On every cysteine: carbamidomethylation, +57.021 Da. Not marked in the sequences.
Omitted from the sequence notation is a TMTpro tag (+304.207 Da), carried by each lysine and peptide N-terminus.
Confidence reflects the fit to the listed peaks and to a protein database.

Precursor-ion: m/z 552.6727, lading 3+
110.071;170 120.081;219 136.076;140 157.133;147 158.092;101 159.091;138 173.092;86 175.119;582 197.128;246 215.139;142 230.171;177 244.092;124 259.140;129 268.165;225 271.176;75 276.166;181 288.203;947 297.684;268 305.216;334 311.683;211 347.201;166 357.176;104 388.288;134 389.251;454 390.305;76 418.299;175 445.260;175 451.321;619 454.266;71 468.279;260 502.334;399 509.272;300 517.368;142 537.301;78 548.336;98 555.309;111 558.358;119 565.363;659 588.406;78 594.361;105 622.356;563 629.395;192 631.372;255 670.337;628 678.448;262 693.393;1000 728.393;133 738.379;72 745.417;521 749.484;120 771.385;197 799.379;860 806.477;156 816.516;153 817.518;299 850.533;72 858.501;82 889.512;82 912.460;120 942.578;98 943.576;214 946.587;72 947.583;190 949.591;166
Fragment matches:
- 451.32: y1
- 565.36: y2
- 678.45: y3
- 749.48: y4
- 850.53: y5
- 509.27: b2
- 622.36: b3
- 693.39: b4
- 806.48: b5
- 548.34: y2-NH3
- 946.59: y6-NH3
- 558.36: b3-CH4SO
- 629.40: b4-CH4SO
- 889.51: b6-H2O
- 594.36: a3
- 305.22: cleaved tag
Sequence: M(ox)GLALTALNK
Match probability: 99%
Mods: oxidation on M1 | Calculated monoisotopic mass: 1654.9937 Da | Error: +1.5 ppm | Explained intensity: 31% | Cleavages seen: 8 of 9 | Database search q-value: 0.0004 | Source protein: Small glutamine-rich tetratricopeptide repeat-containing protein beta (SGTB, Q96EQ0) | Protein positions: 159-168 | Protein's organism: Homo sapiens

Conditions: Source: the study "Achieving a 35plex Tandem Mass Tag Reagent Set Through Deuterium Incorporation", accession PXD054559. The origin of the sample is Homo sapiens. Proteins were subjected to digestion with trypsin. The peptide ions were fragmented by HCD.